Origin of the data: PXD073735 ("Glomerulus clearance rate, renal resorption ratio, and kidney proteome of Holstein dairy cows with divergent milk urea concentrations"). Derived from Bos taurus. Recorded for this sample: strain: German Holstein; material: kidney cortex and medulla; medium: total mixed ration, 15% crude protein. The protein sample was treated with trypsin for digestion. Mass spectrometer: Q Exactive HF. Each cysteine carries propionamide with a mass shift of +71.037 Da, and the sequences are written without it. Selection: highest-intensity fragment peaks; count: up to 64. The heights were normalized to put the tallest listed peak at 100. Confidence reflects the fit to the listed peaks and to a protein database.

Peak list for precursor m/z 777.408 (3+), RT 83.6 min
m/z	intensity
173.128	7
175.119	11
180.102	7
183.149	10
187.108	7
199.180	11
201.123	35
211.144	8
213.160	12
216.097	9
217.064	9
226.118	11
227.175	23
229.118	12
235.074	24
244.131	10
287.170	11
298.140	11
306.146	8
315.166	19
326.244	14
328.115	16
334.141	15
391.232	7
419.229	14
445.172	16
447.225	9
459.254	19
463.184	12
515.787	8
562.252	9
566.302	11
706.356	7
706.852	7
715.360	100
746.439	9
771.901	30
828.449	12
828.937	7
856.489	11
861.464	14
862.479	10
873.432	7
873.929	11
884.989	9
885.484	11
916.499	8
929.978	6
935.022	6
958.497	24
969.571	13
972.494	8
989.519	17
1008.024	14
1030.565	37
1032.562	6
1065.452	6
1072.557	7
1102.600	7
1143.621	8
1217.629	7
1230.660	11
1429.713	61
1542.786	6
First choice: DLSM(+15.99)VILLPDDIQDEATGLKK
Reliability: 0.99
PTMs: oxidation on M4
Chemical formula: C101H172N24O36S
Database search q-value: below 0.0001
Organism: Bos taurus
Precursor neutral mass: 2329.202 Da
What each peak is:
m/z 715.360: y13(2+)
m/z 1429.713: y13
m/z 201.123: a2
m/z 771.901: y14(2+)
m/z 235.074: internal-SM(+15.99)
m/z 227.175: internal-IL
m/z 989.519: y9
m/z 328.115: internal-PDD
m/z 445.172: b4-H2O
m/z 334.141: internal-SM(+15.99)V
m/z 326.244: internal-VIL
m/z 861.464: y8
m/z 1008.024: y18(2+)
m/z 828.449: y15(2+)
m/z 229.118: b2
m/z 463.184: b4
m/z 213.160: internal-VI
m/z 885.484: y16(2+)+i
m/z 298.140: b3-H2O
m/z 199.180: internal-IL-CO
m/z 183.149: internal-LP-CO
m/z 217.064: internal-SM(+15.99)-H2O
m/z 562.252: b5
m/z 884.989: y16(2+)
m/z 447.225: internal-LSM(+15.99)V
m/z 746.439: y7
m/z 972.494: y9-NH3
m/z 211.144: internal-LP
m/z 706.852: y13-NH3(2+)
m/z 706.356: y13-H2O(2+)
m/z 1217.629: y11
m/z 1102.600: y10
m/z 1542.786: y14
Likely also present: VSGAVGLSYGAHSNLCINQIVR/3 at m/z 777.07, with y1 175.119, b2 187.108, b3 244.131, b4 315.166, y7 916.499, y9 1143.621, y10 1230.660